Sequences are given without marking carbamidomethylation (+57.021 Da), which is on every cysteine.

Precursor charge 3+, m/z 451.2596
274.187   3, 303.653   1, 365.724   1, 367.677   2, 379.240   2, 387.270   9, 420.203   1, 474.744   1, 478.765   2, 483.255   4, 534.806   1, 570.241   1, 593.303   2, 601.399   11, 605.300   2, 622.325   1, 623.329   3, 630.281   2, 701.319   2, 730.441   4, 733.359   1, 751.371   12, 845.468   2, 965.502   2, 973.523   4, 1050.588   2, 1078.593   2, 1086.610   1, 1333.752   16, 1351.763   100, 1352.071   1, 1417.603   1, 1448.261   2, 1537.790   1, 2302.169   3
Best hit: KHIQDEK[hydroxyisobutyryl]LVR, probability 0.90
Precursor error: -3.7 ppm
Backbone bonds with an ion: 7 of 9
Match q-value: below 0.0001
Protein match: Branched-chain alpha-ketoacid dehydrogenase kinase (Bckdk, O55028)
Residues: 178-187
Species: Mus musculus
Measured neutral mass: 1350.757 Da
Residues whose order the peaks leave open: K1-H2, V9-R10
Fragment annotation:
274.187   3 y(2)+, 303.653   1 unknown, 365.724   1 y(5)++, 367.677   2 b(6)-NH3++, 379.240   2 b(3)+, 387.270   9 y(3)+, 420.203   1 unknown, 474.744   1 b(7)-NH3++, 478.765   2 unknown, 483.255   4 b(7)++, 534.806   1 y(8)-H2O++, 570.241   1 unknown, 593.303   2 unknown, 601.399   11 y(4)+, 605.300   2 b(5)-NH3+, 622.325   1 b(5)+, 623.329   3 unknown, 630.281   2 unknown, 701.319   2 unknown, 730.441   4 y(5)+, 733.359   1 b(6)-H2O+, 751.371   12 b(6)+, 845.468   2 y(6)+, 965.502   2 b(7)+, 973.523   4 y(7)+, 1050.588   2 a(8)+, 1078.593   2 b(8)+, 1086.610   1 y(8)+, 1333.752   16 unknown, 1351.763   100 precursor+, 1352.071   1 unknown, 1417.603   1 unknown, 1448.261   2 unknown, 1537.790   1 unknown, 2302.169   3 unknown

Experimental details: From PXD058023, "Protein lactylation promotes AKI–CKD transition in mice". Organism of origin: Mus musculus. Experimental condition: material: kidney. Proteins were proteolysed with trypsin. The experiment used timsTOF Pro as its mass spectrometer. Multiply charged fragments may be listed at their singly charged m/z, since the data were charge-deconvoluted.